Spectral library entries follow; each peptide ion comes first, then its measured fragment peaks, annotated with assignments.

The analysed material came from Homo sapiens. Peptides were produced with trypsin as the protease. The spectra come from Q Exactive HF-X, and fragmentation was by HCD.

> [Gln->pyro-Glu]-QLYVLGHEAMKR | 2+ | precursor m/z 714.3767
x=101.071 h=223 label=imm. Q
x=102.055 h=125 label=imm. E
x=104.053 h=75 label=imm. M
x=110.071 h=392 label=imm. H
x=112.087 h=67 label=imm. R-NH3
x=120.081 h=351
x=129.102 h=1000
x=129.113 h=54 label=imm. R
x=130.065 h=69
x=130.086 h=163
x=131.082 h=149
x=136.075 h=819 label=imm. Y
x=147.113 h=223
x=155.081 h=96
x=157.097 h=137
x=159.076 h=180
x=159.090 h=90
x=159.113 h=70
x=171.112 h=80
x=173.091 h=51
x=173.129 h=116
x=175.118 h=512 label=y1
x=183.112 h=70
x=185.164 h=141
x=197.128 h=103 label=a2
x=198.087 h=63
x=199.106 h=67
x=200.139 h=140
x=201.123 h=406
x=204.134 h=113
x=213.159 h=92
x=216.098 h=355
x=220.978 h=130
x=225.567 h=58
x=228.133 h=189
x=229.117 h=149
x=232.074 h=51
x=232.140 h=51
x=233.165 h=82
x=235.118 h=67
x=235.144 h=97
x=261.160 h=112
x=287.171 h=189
x=300.619 h=51
x=300.921 h=57
x=303.212 h=61 label=y2
x=315.166 h=127
x=327.203 h=62
x=353.014 h=53
x=353.185 h=55
x=360.191 h=70 label=a3
x=386.201 h=129 label=y6++
x=388.185 h=359 label=b3
x=414.710 h=142 label=y7++
x=434.255 h=52 label=y3
x=459.260 h=166 label=a4
x=471.252 h=184 label=y8++
x=485.281 h=84
x=487.253 h=211 label=b4
x=505.293 h=108 label=y4
x=520.789 h=87 label=y9++
x=602.318 h=90 label=y10++
x=606.317 h=59
x=611.365 h=82
x=634.331 h=129 label=y5
x=650.396 h=50
x=668.337 h=61
x=679.355 h=57
x=695.363 h=53
x=696.385 h=188
x=697.362 h=195
x=700.349 h=63
x=700.860 h=66
x=705.367 h=89 label=p-H2O++
x=706.356 h=72
x=708.356 h=57
x=719.403 h=55
x=720.411 h=65
x=723.379 h=84
x=723.870 h=81
x=771.391 h=146 label=y6
x=776.407 h=72 label=b7-H2O
x=793.338 h=54
x=814.445 h=101
x=828.411 h=616 label=y7
x=847.447 h=98
x=849.435 h=75
x=904.430 h=102
x=918.499 h=68
x=919.508 h=81
x=920.491 h=55
x=941.494 h=371 label=y8
x=956.503 h=59
x=990.546 h=68
x=1035.689 h=52
x=1040.547 h=53
x=1050.530 h=58
x=1053.493 h=88
x=1119.586 h=76
x=1190.619 h=75
Confidence: confident, 99%